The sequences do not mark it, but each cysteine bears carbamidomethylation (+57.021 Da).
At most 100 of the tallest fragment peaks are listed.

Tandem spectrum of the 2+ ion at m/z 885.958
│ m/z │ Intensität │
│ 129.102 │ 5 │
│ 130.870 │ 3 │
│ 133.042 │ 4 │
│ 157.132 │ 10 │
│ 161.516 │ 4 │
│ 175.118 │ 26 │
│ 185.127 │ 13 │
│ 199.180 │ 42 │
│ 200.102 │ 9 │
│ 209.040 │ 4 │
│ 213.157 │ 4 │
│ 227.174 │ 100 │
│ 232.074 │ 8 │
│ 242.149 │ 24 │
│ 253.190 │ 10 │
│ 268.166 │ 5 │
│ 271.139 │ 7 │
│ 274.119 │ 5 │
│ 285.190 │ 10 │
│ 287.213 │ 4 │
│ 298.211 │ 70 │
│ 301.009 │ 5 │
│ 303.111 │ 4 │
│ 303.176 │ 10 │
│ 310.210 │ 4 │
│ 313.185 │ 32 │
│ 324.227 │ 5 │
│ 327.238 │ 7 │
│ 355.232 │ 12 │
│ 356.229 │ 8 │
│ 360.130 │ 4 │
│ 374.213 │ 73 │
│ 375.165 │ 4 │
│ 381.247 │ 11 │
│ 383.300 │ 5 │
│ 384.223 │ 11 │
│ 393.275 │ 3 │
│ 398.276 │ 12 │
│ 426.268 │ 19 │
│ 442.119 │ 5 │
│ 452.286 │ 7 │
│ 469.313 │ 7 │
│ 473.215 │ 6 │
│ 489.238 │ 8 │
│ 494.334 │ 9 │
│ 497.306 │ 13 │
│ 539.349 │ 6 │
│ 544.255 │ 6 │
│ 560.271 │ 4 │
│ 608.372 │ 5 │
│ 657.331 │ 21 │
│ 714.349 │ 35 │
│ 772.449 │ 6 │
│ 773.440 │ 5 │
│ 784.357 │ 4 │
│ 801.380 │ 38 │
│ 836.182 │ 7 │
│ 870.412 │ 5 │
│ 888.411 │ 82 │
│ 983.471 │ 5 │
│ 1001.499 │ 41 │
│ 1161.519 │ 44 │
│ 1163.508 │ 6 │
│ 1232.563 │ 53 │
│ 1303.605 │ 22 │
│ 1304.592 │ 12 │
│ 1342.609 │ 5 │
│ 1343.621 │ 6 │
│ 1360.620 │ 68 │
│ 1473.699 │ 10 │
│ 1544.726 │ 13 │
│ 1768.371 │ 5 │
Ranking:
- ILALGAACLSSGPADAQR (0.99)
Modified residues: only the fixed ones | Calculated mass: 1769.9094 Da | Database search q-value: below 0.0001 | Protein's organism: Nitrospira moscoviensis | Measured neutral mass: 1769.901 Da
Peak annotations: 227.17 (b2), 888.41 (y9), 374.21 (y3), 298.21 (b3), 1360.62 (y14), 1232.56 (y12), 1161.52 (y11), 199.18 (a2), 1001.50 (y10), 801.38 (y8), 714.35 (y7), 313.19 (int ALGA), 175.12 (y1), 242.15 (int ALG), 1303.61 (y13), 657.33 (y6), 185.13 (int LA), 355.23 (int LALG), 157.13 (int LA-CO), 303.18 (y2), 1473.70 (y15), 200.10 (int AQ), 489.24 (y4), 232.07 (int AC), 539.35 (b6), 1343.62 (y14-H2O isotope), 1342.61 (y14-H2O), 274.12 (int CL), 560.27 (y5), 784.36 (y8-NH3), 360.13 (int GAAC), 133.04 (Imm-C(cam)), 303.11 (int AAC)

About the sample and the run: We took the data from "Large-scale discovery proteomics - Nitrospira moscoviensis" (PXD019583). Material from Nitrospira moscoviensis was analysed. Sample details: run type: fraction series; strain: M-1; genome: NZ_CP011801.1; material: cells; medium: NOB mineral salts medium with nitrite; setting: membrane bioreactor, steady state; extract: soluble protein fraction, high pH reversed-phase fractionated; fraction: high pH fraction 6. The proteins were cleaved with trypsin. The mass spectrometer was Q Exactive.